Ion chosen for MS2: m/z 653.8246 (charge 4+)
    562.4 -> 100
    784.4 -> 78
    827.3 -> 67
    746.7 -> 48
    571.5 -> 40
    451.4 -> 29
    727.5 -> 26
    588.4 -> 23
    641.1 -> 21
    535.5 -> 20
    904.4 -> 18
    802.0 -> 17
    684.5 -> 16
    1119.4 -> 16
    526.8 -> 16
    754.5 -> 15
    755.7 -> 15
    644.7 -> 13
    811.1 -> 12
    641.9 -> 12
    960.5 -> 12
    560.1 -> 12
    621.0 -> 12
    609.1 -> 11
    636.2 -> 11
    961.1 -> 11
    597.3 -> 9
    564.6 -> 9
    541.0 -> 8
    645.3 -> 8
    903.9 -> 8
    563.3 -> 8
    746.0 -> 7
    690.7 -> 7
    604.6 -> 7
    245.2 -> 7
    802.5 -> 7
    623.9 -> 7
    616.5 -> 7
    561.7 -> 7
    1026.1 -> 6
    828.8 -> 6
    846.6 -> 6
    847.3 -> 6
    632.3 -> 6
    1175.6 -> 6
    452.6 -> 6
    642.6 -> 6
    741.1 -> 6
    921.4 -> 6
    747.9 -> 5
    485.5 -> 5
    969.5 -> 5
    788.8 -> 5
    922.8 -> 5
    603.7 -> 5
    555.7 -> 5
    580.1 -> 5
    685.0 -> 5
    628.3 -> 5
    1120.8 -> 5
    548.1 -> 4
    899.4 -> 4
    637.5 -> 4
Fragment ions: 562.4 (y5+), 563.3 (y5+ isotope), 632.3 (b3+), 754.5 (b10++), 802.0 (b11-H2O++), 811.1 (b11++), 846.6 (b12++), 904.4 (b13++ or y8-NH3+), 921.4 (y8+), 960.5 (b14++), 1026.1 (b15++), 1119.4 (b17++)
Putative peptide: [TMTpro]-DLVPHYYVESIADLMEGLED
Assignment confidence: near certain, 99%
Other candidates: n/a
PTMs: a TMTpro tag on the N-terminus
Chemical formula: C111[13C]7H179N23[15N]2O39S
Calculated monoisotopic mass: 2611.2688 Da
Error: +0.2 ppm
Intensity explained: 25%
Backbone bonds with an ion: 7 of 19
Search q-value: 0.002
Order not shown by the fragments: D1-V3, P4-S10, D13-L14, E16-G17, L18-D20

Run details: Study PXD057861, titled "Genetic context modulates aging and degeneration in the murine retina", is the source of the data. Taxon: Mus musculus. Sample details: material: retina; mixed conditions: nine mouse strains at 4, 12 and 18 months, both sexes, plus pooled carrier channel. The peptides result from digestion with trypsin. Recorded with CID fragmentation (instrument: Orbitrap Eclipse). Low-resolution MS/MS; allow 0.5 m/z on fragment masses.